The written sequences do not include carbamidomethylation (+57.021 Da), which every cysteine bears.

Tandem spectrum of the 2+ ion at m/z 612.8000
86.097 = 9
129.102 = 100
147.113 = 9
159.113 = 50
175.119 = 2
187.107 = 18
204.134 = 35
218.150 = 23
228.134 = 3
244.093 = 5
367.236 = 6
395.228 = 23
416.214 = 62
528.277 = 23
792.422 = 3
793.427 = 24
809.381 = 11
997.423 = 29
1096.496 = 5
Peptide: KVATYMDPDGK
Estimated confidence: high, 99%
Other contenders: nothing close
Mods: none | Formula: C53H85N13O18S | Intensity explained: 61% | Backbone bonds with an ion: 5 of 10 | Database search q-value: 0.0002 | Protein: Mannose/glucose ABC transporter, glucose-binding periplasmic protein (gtsA, Q88P38) | Position in protein: 239-249 | Species: Pseudomonas putida | Measured neutral mass: 1223.585 Da | Residues whose order the peaks leave open: A3-D7, P8-D9
Fragment annotation:
86.097 = 9 "?"
129.102 = 100 "y1-H2O"
147.113 = 9 "y1"
159.113 = 50 "?"
175.119 = 2 "?"
187.107 = 18 "y2-NH3"
204.134 = 35 "y2"
218.150 = 23 "?"
228.134 = 3 "?"
244.093 = 5 "?"
367.236 = 6 "?"
395.228 = 23 "?"
416.214 = 62 "y4"
528.277 = 23 "?"
792.422 = 3 "?"
793.427 = 24 "?"
809.381 = 11 "b7"
997.423 = 29 "y9"
1096.496 = 5 "y10"

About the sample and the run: The sample was taken from Pseudomonas putida KT2440. Protease: trypsin. Instrument of acquisition: LTQ Orbitrap XL.